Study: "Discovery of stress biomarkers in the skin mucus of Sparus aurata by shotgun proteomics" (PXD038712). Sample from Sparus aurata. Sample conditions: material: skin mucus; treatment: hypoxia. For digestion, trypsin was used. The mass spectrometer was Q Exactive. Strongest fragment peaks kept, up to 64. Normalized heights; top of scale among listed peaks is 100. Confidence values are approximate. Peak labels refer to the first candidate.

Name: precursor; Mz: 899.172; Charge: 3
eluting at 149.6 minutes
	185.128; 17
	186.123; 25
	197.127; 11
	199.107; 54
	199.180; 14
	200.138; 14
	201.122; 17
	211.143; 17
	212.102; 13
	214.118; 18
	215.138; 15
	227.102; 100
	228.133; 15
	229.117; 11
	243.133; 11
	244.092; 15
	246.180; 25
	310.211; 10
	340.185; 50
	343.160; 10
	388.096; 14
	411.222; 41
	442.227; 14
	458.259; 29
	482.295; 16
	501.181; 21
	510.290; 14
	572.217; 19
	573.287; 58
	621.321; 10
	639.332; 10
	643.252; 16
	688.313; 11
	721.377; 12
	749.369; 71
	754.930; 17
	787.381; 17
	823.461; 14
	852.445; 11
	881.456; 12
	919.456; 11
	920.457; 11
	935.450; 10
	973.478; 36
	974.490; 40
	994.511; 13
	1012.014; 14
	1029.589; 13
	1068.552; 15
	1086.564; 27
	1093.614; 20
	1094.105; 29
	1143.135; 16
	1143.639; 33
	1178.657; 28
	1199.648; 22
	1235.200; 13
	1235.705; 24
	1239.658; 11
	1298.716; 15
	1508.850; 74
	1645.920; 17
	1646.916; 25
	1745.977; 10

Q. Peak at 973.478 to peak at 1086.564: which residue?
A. The spacing of 113.086 matches leucine or isoleucine (L/I), whose residue mass is 113.084.

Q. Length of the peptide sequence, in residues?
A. 24 residues in total.

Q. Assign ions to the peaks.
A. 185.128 = internal-LA; 186.123 = internal-NV-CO; 199.107 = a2; 201.122 = internal-LS; 211.143 = internal-PL; 214.118 = internal-NV; 215.138 = internal-EL-CO; 227.102 = b2; 229.117 = internal-VE; 243.133 = internal-EL; 244.092 = internal-EN; 310.211 = internal-PLV; 340.185 = b3; 343.160 = internal-VEN; 411.222 = b4; 442.227 = internal-VENV; 482.295 = a5; 510.290 = b5; 573.287 = y4; 621.321 = b6-H2O; 639.332 = b6; 688.313 = y5; 754.930 = y13 2+; 787.381 = y6; 823.461 = y14 2+; 852.445 = b8; 973.478 = y8; 974.490 = y8 isotope; 1068.552 = y9-H2O; 1086.564 = y9; 1143.135 = y20 2+; 1143.639 = y20 2+ isotope; 1178.657 = y21 2+; 1199.648 = y10; 1235.200 = y22 2+; 1235.705 = y22 2+ isotope; 1298.716 = y11; 1508.850 = y13; 1645.920 = y14; 1646.916 = y14 isotope

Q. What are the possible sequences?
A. PELAVENVVVHPLVLLSVVDHFNR
ID confidence: 99%

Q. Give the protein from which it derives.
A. 26S proteasome non-ATPase regulatory subunit 7 (PSMD7, A0A671Y590), residues 2 to 25.